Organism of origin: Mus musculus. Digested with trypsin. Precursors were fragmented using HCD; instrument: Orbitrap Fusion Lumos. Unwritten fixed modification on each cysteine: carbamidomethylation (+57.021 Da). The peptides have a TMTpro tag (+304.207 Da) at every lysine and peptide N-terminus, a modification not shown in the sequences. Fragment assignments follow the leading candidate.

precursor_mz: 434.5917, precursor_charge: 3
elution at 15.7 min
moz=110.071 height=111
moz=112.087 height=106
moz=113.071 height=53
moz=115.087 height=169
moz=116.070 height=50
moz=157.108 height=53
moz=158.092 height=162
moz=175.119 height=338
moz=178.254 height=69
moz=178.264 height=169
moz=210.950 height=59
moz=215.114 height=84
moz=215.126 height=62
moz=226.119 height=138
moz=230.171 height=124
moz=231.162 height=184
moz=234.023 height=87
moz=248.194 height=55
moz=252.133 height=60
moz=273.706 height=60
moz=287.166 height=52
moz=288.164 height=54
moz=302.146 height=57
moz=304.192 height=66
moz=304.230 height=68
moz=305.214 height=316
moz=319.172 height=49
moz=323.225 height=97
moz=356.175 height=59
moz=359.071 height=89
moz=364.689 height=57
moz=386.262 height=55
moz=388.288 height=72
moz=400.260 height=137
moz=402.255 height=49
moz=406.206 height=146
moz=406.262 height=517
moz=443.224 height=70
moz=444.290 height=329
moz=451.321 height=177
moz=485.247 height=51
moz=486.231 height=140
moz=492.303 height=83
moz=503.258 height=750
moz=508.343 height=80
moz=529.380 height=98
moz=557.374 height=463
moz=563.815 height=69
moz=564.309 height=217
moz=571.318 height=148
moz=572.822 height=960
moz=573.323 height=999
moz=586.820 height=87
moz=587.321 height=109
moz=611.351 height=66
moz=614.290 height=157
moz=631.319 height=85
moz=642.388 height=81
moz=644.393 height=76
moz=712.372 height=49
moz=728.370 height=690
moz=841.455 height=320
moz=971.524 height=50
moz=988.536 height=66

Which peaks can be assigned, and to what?
175.119 -> y1, 319.172 -> y3, 406.206 -> y4, 503.258 -> y5, 252.133 -> y5²⁺, 631.319 -> y6, 728.370 -> y7, 364.689 -> y7²⁺, 841.455 -> y8, 231.162 -> b1²⁺, 400.260 -> b4²⁺, 492.303 -> b6²⁺, 157.108 -> y1-H2O, 158.092 -> y1-NH3, 215.114 -> y2-NH3, 302.146 -> y3-NH3, 485.247 -> y5-H2O, 486.231 -> y5-NH3, 614.290 -> y6-NH3, 356.175 -> y7-NH3²⁺, 557.374 -> b2-NH3, 112.087 -> imm. R-NH3, 305.214 -> tag ion

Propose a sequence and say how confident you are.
{"RLPQPSSGR": "99%"}

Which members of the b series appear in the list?
b1, b4 and b6.

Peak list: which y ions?
y1, y3, y4, y5, y6, y7 and y8.

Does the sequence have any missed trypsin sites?
After R1; 1 in total.

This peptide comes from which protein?
NADH dehydrogenase [ubiquinone] flavoprotein 3, mitochondrial (Ndufv3, Q8BK30), residues 91 to 99.